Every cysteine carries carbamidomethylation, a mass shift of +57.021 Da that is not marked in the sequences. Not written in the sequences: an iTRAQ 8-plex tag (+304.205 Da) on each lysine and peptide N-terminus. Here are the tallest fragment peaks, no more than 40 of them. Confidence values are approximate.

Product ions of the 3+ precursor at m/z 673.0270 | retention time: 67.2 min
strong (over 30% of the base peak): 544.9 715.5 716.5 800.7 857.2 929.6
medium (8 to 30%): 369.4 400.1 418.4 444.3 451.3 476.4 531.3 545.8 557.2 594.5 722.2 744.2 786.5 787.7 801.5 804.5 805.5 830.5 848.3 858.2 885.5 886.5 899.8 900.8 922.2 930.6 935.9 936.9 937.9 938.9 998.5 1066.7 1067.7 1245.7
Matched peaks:
* 444.3 = y4
* 715.5 = y7 +GTL
* 830.5 = y8 +D
* 929.6 = y9 +V
* 1066.7 = y10 +D[+21.9819]
* 744.2 = y13^2 +CLF
* 800.7 = y14^2 +L
* 418.4 = b1 +I
* 531.3 = b2 +L
* 804.5 = b4 +CL
* 544.9 = b6^2 +FD[+21.9819]
* 594.5 = b7^2 +V
* 787.7 = b11^2
* 922.2 = b14^2 +TPA
* 786.5 = b4-H2O
* 722.2 = b10-H2O^2
* 716.5 = y7 13C
* 930.6 = y9 13C
* 1067.7 = y10 13C
Leading candidate: ILCLFDVDGTLTPAR with a sodium ion in place of a proton (+21.982 Da); the site is not settled
Reliability: 0.90

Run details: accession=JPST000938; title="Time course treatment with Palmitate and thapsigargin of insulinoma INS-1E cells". The biological material was derived from Rattus rattus. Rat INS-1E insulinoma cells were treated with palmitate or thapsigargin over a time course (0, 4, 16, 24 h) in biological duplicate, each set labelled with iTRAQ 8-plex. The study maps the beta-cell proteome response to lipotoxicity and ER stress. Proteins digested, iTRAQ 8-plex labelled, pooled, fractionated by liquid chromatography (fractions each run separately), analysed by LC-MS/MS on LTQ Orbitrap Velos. Recorded for this sample: material: INS-1E insulinoma cells; strain: INS-1E. Protease for the digest: trypsin. Acquisition details: instrument LTQ Orbitrap Velos, fragmentation CID. Fragments were measured at unit resolution, so match them within 0.5 m/z.